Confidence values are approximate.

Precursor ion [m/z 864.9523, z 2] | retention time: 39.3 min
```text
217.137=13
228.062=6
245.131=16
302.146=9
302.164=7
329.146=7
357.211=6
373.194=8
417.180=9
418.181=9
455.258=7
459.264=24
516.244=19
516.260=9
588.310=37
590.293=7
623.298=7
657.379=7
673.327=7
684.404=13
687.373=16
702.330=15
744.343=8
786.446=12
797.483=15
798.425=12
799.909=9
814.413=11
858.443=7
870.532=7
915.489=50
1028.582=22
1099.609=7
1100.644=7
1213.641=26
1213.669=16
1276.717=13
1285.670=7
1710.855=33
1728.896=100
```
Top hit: AMVAAGESSGALPAILDR
Chance of being right: 90%
Other possibilities: -
PTMs: none
Calculated mass: 1727.8876 Da
Explained intensity: 24%
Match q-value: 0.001
From protein: General secretion pathway protein F (pulF, A0A0H3C5C1)
Taxon: Caulobacter vibrioides
Explained peaks: parent (1728.896) | y7 (797.483) | y6 (684.404) | b4 (373.194) | y11 (1099.609) | y13 (1285.670)

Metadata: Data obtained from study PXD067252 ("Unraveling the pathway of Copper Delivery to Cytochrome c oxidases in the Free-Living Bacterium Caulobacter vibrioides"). Species of origin: Caulobacter vibrioides NA1000. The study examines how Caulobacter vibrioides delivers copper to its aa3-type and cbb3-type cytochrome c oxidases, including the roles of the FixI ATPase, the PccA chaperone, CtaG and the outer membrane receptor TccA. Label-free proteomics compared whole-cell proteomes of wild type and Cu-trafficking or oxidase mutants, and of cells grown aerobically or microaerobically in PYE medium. Sample details: strain: NA1000; material: whole cells. Proteolysis was carried out with trypsin. Acquired on timsTOF Pro.